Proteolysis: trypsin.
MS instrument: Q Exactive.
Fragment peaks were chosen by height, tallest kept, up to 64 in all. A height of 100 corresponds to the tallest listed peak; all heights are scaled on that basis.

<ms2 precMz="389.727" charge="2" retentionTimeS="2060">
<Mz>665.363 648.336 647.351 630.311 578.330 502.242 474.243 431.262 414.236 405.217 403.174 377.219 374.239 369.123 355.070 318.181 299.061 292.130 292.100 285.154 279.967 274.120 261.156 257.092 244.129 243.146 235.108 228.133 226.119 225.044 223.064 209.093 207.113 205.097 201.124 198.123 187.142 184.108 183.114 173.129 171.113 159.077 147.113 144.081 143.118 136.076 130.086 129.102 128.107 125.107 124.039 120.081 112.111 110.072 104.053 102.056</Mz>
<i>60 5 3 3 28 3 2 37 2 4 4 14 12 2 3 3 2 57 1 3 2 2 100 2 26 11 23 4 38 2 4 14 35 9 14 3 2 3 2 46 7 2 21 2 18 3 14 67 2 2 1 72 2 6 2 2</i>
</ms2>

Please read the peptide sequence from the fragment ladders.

In neutral form, the 2+ precursor at m/z 389.727 has a mass of 777.439 Da.

y ladder, starting at 19.018 for water plus a proton, read from the C-terminus:
y1 147.113: +128.095 = K
y2 261.156: +114.043 = N
y3 374.239: +113.083 = L/I
y4 431.262: +57.023 = G
y5 578.330: +147.068 = F
y6 665.363: +87.033 = S
Subtract the last y ion from the whole peptide (MH+): 113.08 = L/I

b ladder, read from the N-terminal end, beginning with a proton (1.007):
b2 201.124: +200.117 = possibly L/I + S, or T + V
b4 405.217: +204.093 = possibly F + G
Delta mass, final b ion to full peptide (MH+ minus water): 355.22 = an unassigned stretch

Calculated mass 777.438 Da; matched peptide ISFGINK. The ladders do not distinguish L from I.

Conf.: 99%
Peak annotations:
- 120.081: imm F
- 129.102: y1-18
- 130.086: y1-17
- 143.118: internal GI-28
- 147.113: y1
- 171.113: internal GI
- 173.129: a2
- 183.114: b2-18
- 201.124: b2
- 205.097: internal FG
- 207.113: internal SF-28
- 228.133: internal IN
- 235.108: internal SF
- 243.146: y2-18
- 244.129: y2-17
- 261.156: y2
- 274.120: internal SFG-18
- 285.154: internal GIN
- 292.130: internal SFG
- 318.181: internal FGI
- 374.239: y3
- 377.219: a4
- 405.217: b4
- 414.236: y4-17
- 431.262: y4
- 578.330: y5
- 647.351: y6-18
- 648.336: y6-17
- 665.363: y6